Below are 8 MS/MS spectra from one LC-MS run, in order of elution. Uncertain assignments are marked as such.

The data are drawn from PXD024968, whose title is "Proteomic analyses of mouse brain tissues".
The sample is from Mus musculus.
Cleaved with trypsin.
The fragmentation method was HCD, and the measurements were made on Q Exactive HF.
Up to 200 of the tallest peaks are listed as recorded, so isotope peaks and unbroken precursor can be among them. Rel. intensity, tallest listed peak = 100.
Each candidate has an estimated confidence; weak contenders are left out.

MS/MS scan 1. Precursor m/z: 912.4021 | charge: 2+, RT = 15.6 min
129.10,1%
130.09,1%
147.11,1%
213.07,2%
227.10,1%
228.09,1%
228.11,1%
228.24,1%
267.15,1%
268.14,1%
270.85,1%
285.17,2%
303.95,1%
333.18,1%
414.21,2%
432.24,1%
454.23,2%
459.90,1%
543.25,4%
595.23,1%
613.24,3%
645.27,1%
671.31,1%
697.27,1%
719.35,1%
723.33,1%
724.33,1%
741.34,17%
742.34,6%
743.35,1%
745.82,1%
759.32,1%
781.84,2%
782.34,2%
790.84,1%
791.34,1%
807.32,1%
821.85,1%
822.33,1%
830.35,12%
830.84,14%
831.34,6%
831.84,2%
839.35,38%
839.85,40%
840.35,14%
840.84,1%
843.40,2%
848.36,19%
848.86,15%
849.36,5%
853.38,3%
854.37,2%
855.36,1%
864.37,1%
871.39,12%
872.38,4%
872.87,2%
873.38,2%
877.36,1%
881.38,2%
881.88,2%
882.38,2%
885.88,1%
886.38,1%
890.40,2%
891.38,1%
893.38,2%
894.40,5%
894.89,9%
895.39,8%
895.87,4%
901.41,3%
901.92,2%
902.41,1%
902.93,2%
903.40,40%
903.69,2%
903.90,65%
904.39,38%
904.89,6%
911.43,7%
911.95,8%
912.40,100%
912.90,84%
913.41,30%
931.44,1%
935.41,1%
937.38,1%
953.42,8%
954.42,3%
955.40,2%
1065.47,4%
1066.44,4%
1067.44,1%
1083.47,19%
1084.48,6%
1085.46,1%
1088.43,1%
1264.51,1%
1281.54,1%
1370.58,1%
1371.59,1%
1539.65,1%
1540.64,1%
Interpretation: unidentified

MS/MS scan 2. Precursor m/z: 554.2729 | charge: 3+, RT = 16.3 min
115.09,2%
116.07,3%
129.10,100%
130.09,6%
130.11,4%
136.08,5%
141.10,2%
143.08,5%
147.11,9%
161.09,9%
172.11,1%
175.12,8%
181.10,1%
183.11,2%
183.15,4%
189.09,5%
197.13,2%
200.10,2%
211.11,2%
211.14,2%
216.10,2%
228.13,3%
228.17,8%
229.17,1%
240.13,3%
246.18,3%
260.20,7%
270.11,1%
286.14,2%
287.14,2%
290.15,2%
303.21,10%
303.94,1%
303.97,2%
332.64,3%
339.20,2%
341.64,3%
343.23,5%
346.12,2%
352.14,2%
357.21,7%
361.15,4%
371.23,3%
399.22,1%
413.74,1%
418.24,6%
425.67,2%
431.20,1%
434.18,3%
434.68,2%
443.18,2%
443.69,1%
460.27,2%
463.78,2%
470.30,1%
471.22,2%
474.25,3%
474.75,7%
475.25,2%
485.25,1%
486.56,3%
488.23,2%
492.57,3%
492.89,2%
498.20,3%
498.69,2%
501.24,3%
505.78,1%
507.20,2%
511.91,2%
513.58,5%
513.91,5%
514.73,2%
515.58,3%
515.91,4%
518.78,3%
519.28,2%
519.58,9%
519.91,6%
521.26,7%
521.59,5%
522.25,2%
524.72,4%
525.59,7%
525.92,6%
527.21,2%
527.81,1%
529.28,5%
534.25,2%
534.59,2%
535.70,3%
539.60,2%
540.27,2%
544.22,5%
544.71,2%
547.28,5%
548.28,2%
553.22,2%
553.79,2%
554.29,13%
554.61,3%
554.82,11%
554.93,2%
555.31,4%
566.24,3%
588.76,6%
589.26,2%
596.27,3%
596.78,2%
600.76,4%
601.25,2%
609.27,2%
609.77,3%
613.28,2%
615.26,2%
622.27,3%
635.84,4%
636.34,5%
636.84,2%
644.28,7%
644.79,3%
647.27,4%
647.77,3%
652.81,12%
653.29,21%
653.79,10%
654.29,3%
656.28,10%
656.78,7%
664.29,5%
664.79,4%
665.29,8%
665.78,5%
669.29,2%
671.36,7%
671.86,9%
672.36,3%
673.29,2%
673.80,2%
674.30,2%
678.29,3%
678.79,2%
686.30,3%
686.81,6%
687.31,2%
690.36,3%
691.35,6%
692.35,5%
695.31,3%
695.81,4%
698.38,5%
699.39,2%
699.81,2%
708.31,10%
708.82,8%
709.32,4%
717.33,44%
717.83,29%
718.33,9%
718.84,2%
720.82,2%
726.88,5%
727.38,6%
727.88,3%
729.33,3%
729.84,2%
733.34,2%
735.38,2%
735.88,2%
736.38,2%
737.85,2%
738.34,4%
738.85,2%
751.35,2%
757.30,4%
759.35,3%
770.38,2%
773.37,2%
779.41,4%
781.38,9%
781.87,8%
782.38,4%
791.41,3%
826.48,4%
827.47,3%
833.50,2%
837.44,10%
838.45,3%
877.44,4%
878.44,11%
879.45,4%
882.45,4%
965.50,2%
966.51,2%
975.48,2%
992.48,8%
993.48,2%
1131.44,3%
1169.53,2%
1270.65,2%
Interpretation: VKELVYQTEEDRK + an aluminium ion in place of three protons (+23.958 Da) (site open)
Confidence in the match: probable, 90%
From protein: Myosin-7B (Myh7b, A2AQP0)
Position in protein: 1854-1866
What each peak is: y(1) (147.11), y(2) (303.21), y(3) (418.24), y(4) (547.28), y(9)(2+) (596.27), y(10)(2+) (652.81), y(11)(2+) (717.33), y(12)(2+) (781.38), y(12)(3+) (521.26), b(2) (228.17), b(3) (357.21), b(4) (470.30), y(1)-18 (129.10), y(1)-17 (130.09), y(4)-18 (529.28), y(5)-18(2+) (341.64), y(11)-17(2+) (708.82), b(2)-17 (211.14), b(3)-18 (339.20), int. KEL (371.23), imm. Y (136.08), y(1)-18 iso1 (130.11), b(2) iso1 (229.17), y(12)(3+) iso1 (521.59), y(4) iso1 (548.28), y(9)(2+) iso1 (596.78), y(11)-17(2+) iso1 (709.32), y(11)(2+) iso1 (717.83), y(11)(2+) iso2 (718.33), y(11)(2+) iso3 (718.84)

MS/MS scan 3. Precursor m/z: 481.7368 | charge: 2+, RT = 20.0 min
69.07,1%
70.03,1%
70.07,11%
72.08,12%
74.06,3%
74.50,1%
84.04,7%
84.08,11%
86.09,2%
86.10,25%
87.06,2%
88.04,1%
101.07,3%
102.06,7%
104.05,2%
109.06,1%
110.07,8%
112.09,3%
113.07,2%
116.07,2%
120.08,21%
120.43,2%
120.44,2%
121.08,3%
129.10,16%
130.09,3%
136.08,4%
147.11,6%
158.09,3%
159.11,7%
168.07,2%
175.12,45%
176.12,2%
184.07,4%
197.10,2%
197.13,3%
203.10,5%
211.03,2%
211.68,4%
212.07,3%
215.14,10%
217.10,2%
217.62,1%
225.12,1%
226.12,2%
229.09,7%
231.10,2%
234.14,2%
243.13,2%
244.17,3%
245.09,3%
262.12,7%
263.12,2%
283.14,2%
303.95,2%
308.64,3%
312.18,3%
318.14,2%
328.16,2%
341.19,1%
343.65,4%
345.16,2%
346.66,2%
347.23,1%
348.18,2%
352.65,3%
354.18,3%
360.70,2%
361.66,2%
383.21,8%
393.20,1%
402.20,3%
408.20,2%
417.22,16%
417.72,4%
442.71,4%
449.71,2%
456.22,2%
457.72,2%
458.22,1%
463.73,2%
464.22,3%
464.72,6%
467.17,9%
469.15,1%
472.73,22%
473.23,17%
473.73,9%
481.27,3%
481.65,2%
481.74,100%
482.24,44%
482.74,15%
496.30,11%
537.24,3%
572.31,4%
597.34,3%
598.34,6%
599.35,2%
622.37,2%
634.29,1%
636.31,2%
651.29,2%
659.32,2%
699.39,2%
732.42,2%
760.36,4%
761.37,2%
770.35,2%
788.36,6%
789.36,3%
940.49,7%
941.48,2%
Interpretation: ELSDIAHR, carrying a sodium ion in place of a proton (+21.982 Da) at an undetermined site
Confidence in the match: probable, 90%
What each peak is: y(1) (175.12), y(2) (312.18), y(3) (383.21), y(4) (496.30), y(7)(2+) (417.22), b(2) (243.13), b(4) (467.17), b(6) (651.29), b(7) (788.36), y(1)-17 (158.09), b(2)-18 (225.12), a(1) (102.06), a(2) (215.14), a(7) (760.36), precursor-18(2+) (472.73), precursor(2+) (481.74), imm. E-18 (84.04), imm. L/I (86.10), imm. H (110.07), imm. R-17 (112.09), y(1) iso1 (176.12), y(7)(2+) iso1 (417.72), precursor-18(2+) iso1 (473.23), precursor-18(2+) iso2 (473.73), precursor(2+) iso1 (482.24), precursor(2+) iso2 (482.74), a(7) iso1 (761.37), b(7) iso1 (789.36)

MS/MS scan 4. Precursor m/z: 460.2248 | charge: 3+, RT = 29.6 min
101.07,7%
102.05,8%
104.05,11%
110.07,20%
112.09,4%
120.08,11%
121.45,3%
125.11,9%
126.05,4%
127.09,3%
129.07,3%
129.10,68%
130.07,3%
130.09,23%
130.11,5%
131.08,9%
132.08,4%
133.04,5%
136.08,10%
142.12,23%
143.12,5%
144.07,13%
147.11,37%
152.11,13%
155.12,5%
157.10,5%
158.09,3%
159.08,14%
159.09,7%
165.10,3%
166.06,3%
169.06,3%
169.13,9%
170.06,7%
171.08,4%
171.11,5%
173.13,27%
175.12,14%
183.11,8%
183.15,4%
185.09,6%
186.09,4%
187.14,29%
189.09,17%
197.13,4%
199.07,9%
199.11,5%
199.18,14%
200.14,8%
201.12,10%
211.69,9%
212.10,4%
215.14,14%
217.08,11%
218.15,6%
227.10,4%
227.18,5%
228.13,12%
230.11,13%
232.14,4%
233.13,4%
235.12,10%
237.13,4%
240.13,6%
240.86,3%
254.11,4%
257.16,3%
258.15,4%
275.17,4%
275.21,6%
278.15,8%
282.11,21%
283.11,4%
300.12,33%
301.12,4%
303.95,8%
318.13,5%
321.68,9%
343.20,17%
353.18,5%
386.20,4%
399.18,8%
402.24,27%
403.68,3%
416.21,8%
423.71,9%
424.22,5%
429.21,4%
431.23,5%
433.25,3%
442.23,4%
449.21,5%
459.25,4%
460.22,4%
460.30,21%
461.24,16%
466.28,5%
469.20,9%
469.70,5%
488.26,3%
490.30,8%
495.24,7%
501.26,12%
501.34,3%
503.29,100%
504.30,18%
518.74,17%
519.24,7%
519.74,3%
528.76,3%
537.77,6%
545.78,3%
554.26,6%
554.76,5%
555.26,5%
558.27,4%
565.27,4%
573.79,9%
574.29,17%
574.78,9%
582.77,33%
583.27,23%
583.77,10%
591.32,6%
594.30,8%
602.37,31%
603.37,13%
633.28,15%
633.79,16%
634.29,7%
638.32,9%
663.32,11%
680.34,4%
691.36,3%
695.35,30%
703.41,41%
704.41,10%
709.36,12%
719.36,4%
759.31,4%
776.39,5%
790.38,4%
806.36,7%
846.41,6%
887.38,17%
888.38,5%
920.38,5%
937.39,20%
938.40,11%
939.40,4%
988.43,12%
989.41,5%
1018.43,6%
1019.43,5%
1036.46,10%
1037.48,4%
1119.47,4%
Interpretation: LTGAVMH(cam)YGNMK
Confidence in the match: likely, 70%
What each peak is: y(1) (147.11), y(2) (278.15), y(4) (449.21), y(6) (806.36), y(6)(2+) (403.68), y(7) (937.39), y(7)(2+) (469.20), y(8) (1036.46), y(8)(2+) (518.74), y(9)(2+) (554.26), y(10)(2+) (582.77), y(11)(2+) (633.28), b(2) (215.14), b(4) (343.20), y(1)-18 (129.10), y(1)-17 (130.09), y(7)-17 (920.38), b(2)-18 (197.13), a(2) (187.14), precursor(3+) (460.22), int. TGA-18 (212.10), int. GAV (228.13), int. TGA (230.11), imm. M (104.05), imm. H (110.07), imm. Y (136.08), y(1)-18 iso1 (130.11), y(7)(2+) iso1 (469.70), y(8)(2+) iso1 (519.24), y(8)(2+) iso2 (519.74), y(9)(2+) iso1 (554.76), y(9)(2+) iso2 (555.26), y(10)(2+) iso1 (583.27), y(10)(2+) iso2 (583.77), y(7) iso1 (938.40), y(7) iso2 (939.40)

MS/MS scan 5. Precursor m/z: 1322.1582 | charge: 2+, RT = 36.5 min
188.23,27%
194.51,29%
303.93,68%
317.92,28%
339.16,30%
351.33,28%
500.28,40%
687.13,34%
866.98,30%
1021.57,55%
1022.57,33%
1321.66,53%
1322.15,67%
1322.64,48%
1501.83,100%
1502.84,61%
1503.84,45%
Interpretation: TSDYGQSETATPALAQPQPAKPVER via the M+1 peak
Confidence in the match: possible, 60%
What each peak is: y(4) (500.28), y(9) (1021.57), y(14) (1501.83), precursor(2+) (1321.66), y(9) iso1 (1022.57), y(14) iso1 (1502.84), y(14) iso2 (1503.84)

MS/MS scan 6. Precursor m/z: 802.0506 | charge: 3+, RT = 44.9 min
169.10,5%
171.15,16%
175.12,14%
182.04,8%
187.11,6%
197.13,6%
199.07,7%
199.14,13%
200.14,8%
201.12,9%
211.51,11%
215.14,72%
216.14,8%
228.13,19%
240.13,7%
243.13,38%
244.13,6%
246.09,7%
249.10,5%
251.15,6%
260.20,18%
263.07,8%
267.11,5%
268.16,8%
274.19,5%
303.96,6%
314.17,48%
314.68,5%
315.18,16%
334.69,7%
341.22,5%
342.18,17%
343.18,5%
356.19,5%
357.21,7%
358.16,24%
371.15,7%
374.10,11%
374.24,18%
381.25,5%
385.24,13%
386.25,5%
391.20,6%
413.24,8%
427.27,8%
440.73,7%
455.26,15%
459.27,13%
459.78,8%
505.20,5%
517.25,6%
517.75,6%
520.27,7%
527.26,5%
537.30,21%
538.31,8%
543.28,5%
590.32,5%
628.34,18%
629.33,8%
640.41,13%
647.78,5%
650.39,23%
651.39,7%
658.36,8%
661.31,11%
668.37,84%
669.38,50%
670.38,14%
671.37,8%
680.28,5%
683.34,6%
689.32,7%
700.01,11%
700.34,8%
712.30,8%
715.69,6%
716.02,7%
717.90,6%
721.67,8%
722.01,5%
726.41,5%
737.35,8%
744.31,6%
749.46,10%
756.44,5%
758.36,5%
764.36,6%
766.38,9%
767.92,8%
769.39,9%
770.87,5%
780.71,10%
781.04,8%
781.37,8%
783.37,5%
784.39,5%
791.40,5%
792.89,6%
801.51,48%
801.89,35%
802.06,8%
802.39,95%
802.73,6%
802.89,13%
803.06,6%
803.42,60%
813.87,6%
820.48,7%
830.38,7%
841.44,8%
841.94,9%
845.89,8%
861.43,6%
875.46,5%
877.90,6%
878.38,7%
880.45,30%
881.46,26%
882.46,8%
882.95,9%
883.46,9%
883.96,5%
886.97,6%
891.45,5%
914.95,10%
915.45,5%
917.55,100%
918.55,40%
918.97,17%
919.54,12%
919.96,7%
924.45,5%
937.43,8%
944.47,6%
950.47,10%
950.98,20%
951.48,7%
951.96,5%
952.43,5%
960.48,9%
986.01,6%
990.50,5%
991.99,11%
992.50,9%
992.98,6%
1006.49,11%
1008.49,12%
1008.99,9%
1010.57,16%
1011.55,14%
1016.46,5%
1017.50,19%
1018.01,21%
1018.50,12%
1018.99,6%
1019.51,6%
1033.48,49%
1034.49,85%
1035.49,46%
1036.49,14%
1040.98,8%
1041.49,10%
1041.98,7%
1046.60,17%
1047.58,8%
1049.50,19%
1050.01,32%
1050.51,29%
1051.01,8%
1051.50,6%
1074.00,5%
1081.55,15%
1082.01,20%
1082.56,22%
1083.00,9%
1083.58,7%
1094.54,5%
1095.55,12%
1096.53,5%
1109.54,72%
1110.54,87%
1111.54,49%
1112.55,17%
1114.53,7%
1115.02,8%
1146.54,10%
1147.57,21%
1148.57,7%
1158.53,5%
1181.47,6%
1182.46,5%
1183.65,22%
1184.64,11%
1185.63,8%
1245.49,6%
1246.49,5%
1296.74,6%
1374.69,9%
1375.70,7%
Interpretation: IEDM(ox)AMM(diox)THLHEPAVLYNLK
Confidence in the match: possible, 40%
Other possibilities: IEDM(ox)AM(diox)MTHLHEPAVLYNLK (unlikely, 35%); IEDMAM(diox)M(ox)THLHEPAVLYNLK (unlikely, 15%)
What each peak is, taking the likeliest candidate: y(2) (260.20), y(3) (374.24), y(4) (537.30), y(5) (650.39), y(6) (749.46), y(7) (820.48), y(8) (917.55), y(8)(2+) (459.27), y(9) (1046.60), y(10) (1183.65), y(11) (1296.74), y(13)(2+) (767.92), y(15)(2+) (914.95), y(16)(2+) (950.47), y(19)(3+) (764.36), b(2) (243.13), b(3) (358.16), b(4) (505.20), b(12)(2+) (744.31), b(15)(2+) (877.90), y(3)-17 (357.21), y(4)-17 (520.27), a(2) (215.14), int. PAV (268.16), int. PAVL (381.25), int. LYN (391.20), int. PAVLYN (658.36), a(2) iso1 (216.14), y(8)(2+) iso1 (459.78), y(4) iso1 (538.31), y(5) iso1 (651.39), y(15)(2+) iso1 (915.45), y(8) iso1 (918.55), y(16)(2+) iso1 (950.98), y(16)(2+) iso2 (951.48)

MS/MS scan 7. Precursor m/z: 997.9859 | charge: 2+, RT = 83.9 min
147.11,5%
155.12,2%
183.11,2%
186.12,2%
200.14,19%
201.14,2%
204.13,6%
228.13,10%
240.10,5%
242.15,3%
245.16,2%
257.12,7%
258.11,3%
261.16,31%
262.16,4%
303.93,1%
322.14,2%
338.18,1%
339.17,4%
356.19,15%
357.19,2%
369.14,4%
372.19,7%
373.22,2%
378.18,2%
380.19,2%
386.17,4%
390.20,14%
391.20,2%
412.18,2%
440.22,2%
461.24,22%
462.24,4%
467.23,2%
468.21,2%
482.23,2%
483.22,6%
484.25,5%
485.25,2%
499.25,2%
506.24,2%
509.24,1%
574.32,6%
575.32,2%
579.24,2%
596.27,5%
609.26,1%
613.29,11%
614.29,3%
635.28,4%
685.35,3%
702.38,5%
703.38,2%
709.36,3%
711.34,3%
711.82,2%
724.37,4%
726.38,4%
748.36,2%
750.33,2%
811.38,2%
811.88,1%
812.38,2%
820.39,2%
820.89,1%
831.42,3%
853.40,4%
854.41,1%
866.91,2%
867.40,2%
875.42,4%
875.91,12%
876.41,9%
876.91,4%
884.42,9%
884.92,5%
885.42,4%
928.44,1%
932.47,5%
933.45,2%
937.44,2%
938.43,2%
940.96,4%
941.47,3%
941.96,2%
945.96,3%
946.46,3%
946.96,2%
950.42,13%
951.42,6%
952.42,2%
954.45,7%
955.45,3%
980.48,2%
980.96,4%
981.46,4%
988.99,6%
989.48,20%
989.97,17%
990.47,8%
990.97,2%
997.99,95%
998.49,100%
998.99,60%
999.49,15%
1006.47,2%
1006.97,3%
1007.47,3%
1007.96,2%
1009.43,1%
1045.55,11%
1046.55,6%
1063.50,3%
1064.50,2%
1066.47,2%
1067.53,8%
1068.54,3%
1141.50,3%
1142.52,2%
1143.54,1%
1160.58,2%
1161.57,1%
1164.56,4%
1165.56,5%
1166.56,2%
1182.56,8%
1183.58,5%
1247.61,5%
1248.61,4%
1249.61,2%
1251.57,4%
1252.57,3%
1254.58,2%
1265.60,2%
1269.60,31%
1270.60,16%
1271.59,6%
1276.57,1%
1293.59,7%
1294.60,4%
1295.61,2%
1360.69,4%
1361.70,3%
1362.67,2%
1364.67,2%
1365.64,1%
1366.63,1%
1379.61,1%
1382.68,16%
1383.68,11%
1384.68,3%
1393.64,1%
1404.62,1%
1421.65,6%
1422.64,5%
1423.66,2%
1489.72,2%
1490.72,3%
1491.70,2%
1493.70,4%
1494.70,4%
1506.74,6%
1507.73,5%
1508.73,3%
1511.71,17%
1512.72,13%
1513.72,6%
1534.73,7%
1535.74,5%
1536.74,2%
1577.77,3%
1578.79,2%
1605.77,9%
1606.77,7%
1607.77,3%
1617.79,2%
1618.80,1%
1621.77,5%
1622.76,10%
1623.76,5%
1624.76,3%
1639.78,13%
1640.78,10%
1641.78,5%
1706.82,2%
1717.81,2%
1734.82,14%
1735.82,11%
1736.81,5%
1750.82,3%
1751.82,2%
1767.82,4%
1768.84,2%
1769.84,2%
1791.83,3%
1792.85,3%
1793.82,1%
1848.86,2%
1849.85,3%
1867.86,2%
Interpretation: no peptide assigned

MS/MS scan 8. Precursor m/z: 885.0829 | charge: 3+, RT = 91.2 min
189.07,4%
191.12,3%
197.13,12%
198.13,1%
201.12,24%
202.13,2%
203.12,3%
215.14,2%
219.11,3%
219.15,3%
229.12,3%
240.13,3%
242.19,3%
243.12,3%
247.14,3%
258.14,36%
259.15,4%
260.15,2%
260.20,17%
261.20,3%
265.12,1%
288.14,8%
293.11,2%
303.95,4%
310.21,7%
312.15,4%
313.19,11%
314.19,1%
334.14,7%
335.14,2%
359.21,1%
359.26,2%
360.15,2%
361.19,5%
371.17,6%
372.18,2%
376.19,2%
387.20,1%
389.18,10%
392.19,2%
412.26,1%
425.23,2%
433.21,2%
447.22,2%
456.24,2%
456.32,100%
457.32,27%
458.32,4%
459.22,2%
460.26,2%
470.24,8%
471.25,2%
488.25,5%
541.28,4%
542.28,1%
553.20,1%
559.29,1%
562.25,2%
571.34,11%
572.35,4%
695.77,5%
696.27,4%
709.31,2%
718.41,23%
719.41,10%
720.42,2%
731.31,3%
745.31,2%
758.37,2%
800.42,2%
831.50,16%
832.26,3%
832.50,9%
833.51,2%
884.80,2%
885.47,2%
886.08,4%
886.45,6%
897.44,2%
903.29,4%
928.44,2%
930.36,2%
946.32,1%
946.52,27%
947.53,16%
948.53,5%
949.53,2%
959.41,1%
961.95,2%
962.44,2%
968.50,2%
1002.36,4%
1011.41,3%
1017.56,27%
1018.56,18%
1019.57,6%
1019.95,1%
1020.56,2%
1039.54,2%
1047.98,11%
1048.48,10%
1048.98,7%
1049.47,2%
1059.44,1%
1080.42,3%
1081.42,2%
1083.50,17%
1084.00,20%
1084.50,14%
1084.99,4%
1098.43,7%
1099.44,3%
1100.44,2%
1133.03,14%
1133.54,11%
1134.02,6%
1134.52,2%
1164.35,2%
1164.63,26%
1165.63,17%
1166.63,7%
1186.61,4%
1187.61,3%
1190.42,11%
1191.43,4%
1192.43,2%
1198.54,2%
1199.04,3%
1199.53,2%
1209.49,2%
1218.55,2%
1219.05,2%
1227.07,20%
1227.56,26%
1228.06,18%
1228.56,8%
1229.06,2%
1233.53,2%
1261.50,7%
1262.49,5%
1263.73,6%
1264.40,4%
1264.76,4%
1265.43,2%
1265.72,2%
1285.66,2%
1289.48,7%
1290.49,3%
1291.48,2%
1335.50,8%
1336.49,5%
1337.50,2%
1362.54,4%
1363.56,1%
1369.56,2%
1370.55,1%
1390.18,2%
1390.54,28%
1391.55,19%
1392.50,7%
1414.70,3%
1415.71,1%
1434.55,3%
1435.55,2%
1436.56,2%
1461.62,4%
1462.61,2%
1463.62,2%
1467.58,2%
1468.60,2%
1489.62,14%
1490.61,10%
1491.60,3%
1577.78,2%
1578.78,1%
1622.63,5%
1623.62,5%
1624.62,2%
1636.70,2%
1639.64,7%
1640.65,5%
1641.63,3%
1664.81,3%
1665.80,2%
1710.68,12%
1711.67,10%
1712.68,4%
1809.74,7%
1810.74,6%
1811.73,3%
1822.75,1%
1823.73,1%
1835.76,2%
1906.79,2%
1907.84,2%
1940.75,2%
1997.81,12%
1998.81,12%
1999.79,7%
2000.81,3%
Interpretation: TVGMVAGDEESYEVFADLFDPVIK + a sodium ion in place of a proton (+21.982 Da) (site open)
Confidence in the match: probable, 90%
From protein: Creatine kinase S-type, mitochondrial (Ckmt2, Q6P8J7)
Position in protein: 105-128
What each peak is: y(2) (260.20), y(3) (359.26), y(4) (456.32), y(5) (571.34), y(6) (718.41), y(7) (831.50), y(8) (946.52), y(9) (1017.56), y(10) (1164.63), y(13) (1577.78), y(14) (1664.81), y(16)(2+) (961.95), y(18)(2+) (1047.98), y(19)(2+) (1083.50), y(20)(2+) (1133.03), y(21)(2+) (1198.54), y(22)(2+) (1227.07), b(2) (201.12), b(3) (258.14), b(4) (389.18), b(5) (488.25), b(6) (559.29), b(13) (1390.54), b(14) (1489.62), b(15) (1636.70), b(17) (1822.75), y(2)-18 (242.19), y(22)-17(2+) (1218.55), b(3)-18 (240.13), b(4)-18 (371.17), b(5)-18 (470.24), b(6)-18 (541.28), a(4) (361.19), a(5) (460.26), a(13) (1362.54), a(14) (1461.62), int. GM (189.07), int. FA-28 (191.12), int. PV (197.13), int. FA (219.11), int. VF-28 (219.15), int. DL (229.12), int. VF (247.14), int. VGM (288.14), int. PVI (310.21), int. DPV (312.15), int. FAD (334.14), int. DLF (376.19), int. VGMV (387.20), int. VFAD (433.21), int. FADL (447.22), int. FDPV (459.22), int. PV iso1 (198.13), b(2) iso1 (202.13), b(3) iso1 (259.15), y(2) iso1 (261.20), int. FAD iso1 (335.14), b(4)-18 iso1 (372.18), y(4) iso1 (457.32), y(4) iso2 (458.32), b(5)-18 iso1 (471.25), b(6)-18 iso1 (542.28), y(5) iso1 (572.35), y(6) iso1 (719.41), y(6) iso2 (720.42), y(7) iso1 (832.50), y(7) iso2 (833.51), y(8) iso1 (947.53), y(8) iso2 (948.53), y(8) iso3 (949.53), y(9) iso1 (1018.56), y(9) iso2 (1019.57), y(18)(2+) iso1 (1048.48), y(18)(2+) iso2 (1048.98), y(19)(2+) iso1 (1084.00), y(19)(2+) iso2 (1084.50), y(20)(2+) iso1 (1133.54), y(10) iso1 (1165.63), y(10) iso2 (1166.63), y(21)(2+) iso1 (1199.04), y(22)-17(2+) iso1 (1219.05), y(22)(2+) iso1 (1227.56), y(22)(2+) iso2 (1228.06), y(22)(2+) iso3 (1228.56), b(13) iso1 (1391.55), a(14) iso1 (1462.61), a(14) iso2 (1463.62), b(14) iso1 (1490.61), y(13) iso1 (1578.78), y(14) iso1 (1665.80)